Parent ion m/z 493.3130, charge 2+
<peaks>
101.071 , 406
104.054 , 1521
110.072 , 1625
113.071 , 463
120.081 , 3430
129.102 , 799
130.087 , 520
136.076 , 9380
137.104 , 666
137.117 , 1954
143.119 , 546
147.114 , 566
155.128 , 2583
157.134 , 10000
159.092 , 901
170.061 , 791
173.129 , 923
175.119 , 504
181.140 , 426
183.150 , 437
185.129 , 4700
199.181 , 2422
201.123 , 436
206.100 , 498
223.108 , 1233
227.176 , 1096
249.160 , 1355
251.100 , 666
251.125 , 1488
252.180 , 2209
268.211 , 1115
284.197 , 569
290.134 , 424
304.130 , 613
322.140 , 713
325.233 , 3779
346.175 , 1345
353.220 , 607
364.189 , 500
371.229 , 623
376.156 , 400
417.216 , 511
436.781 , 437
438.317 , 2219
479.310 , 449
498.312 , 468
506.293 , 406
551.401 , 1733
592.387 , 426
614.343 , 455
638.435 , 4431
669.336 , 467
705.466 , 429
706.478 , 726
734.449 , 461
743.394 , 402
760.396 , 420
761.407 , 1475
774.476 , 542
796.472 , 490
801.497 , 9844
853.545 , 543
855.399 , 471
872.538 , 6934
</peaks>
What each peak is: 155.128 -> y_1+; 268.211 -> y_2+; 325.233 -> y_3+; 438.317 -> y_4+; 551.401 -> y_5+; 638.435 -> y_6+; 801.497 -> y_7+; 872.538 -> y_8+; 185.129 -> b_2+; 137.117 -> y_1-H2O+; 417.216 -> b_4-H2O+; 157.134 -> a_2+; 173.129 -> int(SL-CO); 199.181 -> int(LL-CO); 201.123 -> int(SL); 227.176 -> int(LL); 284.197 -> int(LLG); 304.130 -> int(AYS-H2O); 322.140 -> int(AYS); 346.175 -> int(YSL-H2O); 364.189 -> int(YSL); 371.229 -> int(SLLG); 136.076 -> immonium Y
First choice: IAYSLLGLK[Label:13C(6)15N(2)] - 0.99
Monoisotopic mass: 984.6099 Da; Share of listed intensity explained: 68%; From protein: Ephrin type-A receptor 2 (EPHA2, P29317); Taxon: Homo sapiens; Residues whose order the peaks leave open: none

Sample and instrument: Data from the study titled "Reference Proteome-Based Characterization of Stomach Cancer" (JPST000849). Biological source: Homo sapiens. Conditions of this sample: strain: SNU-1; material: cells; health: stomach cancer; fraction: fraction 7. Enzyme: trypsin. For these measurements the instrument was Q Exactive and fragmentation was done by HCD.